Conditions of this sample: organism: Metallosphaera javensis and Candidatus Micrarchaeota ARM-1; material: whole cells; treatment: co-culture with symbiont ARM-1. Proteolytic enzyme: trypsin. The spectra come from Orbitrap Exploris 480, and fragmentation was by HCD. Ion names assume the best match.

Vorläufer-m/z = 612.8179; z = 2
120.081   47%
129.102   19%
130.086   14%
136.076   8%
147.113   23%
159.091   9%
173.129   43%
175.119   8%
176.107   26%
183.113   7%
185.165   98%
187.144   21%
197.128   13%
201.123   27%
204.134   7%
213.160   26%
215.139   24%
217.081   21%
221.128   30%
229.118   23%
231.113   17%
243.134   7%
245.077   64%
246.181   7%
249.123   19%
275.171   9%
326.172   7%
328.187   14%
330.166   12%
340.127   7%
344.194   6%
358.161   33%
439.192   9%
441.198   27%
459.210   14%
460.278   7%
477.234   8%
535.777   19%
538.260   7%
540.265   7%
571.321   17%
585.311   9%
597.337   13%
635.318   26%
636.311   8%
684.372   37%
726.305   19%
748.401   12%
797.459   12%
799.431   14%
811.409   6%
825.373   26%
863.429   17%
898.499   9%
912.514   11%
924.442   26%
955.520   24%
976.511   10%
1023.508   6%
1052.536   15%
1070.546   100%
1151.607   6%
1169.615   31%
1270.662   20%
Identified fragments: 147.113 is y1 +K, 204.134 is y2 +G, 275.171 is y3 +A, 635.318 is y7, 748.401 is y8 +I, 863.429 is y9 +D, 976.511 is y10 +L, 249.123 is b2 +FT, 477.234 is b4 +LD, 129.102 is y1-H2O, 130.086 is y1-NH3, 571.321 is y7-CH4SO, 799.431 is y9-CH4SO, 912.514 is y10-CH4SO, 231.113 is b2-H2O, 344.194 is b3-H2O, 221.128 is a2, 120.081 is immonium F
Best match: FTLDIGGM(ox)VAGK
How sure: 0.99
Lower-ranked matches: none close
Elemental formula: C54H89N13O17S; Monoisotopic mass: 1223.6220 Da; Intensity explained: 24%; Cleavages seen: 7 of 11; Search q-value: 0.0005